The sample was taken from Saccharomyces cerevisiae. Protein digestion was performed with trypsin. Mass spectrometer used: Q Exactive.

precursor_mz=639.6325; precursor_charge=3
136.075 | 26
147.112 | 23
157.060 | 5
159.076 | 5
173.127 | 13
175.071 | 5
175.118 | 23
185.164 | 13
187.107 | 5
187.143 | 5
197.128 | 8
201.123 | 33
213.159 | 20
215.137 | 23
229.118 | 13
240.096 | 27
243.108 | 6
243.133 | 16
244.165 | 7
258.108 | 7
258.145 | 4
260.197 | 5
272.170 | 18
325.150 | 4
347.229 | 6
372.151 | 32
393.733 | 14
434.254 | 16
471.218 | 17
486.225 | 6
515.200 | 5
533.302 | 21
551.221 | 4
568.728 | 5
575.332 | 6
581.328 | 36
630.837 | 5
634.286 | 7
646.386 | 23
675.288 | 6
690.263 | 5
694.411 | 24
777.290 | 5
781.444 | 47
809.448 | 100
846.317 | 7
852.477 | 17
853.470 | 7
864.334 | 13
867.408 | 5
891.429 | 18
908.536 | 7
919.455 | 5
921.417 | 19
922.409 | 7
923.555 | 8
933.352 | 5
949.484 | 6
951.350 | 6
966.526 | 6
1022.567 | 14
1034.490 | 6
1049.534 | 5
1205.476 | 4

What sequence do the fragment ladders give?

Charge 3+ and m/z 639.6325 put the neutral mass of the precursor at 1915.876 Da.

Here is the y series, read from the C-terminus and starting from water plus a proton (19.018):
y1 147.112: +128.094 = K
y2 260.197: +113.085 = L/I
y3 347.229: +87.032 = S
y4 434.254: +87.025 = S
y5 581.328: +147.074 = F
y6 694.411: +113.083 = L/I
y7 781.444: +87.033 = S
y8 852.477: +71.033 = A
y9 966.526: +114.049 = N
Mass difference, last y ion to MH+: 950.36 = an unassigned stretch

With a proton (1.007) as the starting point, the b ladder from the N-terminus reads:
b ion 690.263: +689.256 = an unassigned stretch
b ion 777.290: +87.027 = S
b ion 864.334: +87.044 = S
b ion 951.350: +87.016 = S

From these steps alone: [689.256 Da]SSSNASLFSSLK. L is written for L/I.

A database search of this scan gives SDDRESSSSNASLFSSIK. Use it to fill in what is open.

689.256 Da is SDDRES, whose residues add up to 689.262.
Whole peptide: calculated 1915.876 Da, measured 1915.876.

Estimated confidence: high
Peak identities:
147.11: y1
175.07: a2
260.20: y2
347.23: y3
434.25: y4
568.73: b11^2
581.33: y5
690.26: b6
694.41: y6
777.29: b7
781.44: y7
846.32: b8-H2O
852.48: y8
864.33: b8
933.35: b9-H2O
949.48: y9-NH3
951.35: b9
966.53: y9
1205.48: b12-H2O